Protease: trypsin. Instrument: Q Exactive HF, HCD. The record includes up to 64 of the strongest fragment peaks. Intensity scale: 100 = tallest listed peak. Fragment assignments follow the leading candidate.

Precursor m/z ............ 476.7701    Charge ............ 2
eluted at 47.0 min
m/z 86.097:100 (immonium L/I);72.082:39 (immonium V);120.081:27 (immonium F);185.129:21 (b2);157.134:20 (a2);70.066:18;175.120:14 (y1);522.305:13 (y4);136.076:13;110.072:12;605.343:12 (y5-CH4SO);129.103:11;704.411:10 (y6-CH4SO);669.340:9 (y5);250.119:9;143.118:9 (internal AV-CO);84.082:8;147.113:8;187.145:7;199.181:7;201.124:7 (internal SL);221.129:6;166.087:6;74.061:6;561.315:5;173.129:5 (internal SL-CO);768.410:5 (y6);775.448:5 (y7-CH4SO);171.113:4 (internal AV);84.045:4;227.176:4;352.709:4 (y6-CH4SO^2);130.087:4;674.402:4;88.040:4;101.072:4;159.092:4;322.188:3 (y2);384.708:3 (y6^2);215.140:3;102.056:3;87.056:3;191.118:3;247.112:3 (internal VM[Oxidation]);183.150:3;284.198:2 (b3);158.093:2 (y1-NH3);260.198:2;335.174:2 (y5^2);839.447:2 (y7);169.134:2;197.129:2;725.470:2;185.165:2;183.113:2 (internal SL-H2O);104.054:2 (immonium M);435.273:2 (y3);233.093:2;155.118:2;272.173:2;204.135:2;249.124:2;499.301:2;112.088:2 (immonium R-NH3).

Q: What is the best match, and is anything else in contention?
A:
- LAVM[Oxidation]SLFR (99%)

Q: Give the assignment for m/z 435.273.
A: The ion observed at m/z 435.273 is y3. It represents the last 3 residues (LFR), charge 1+.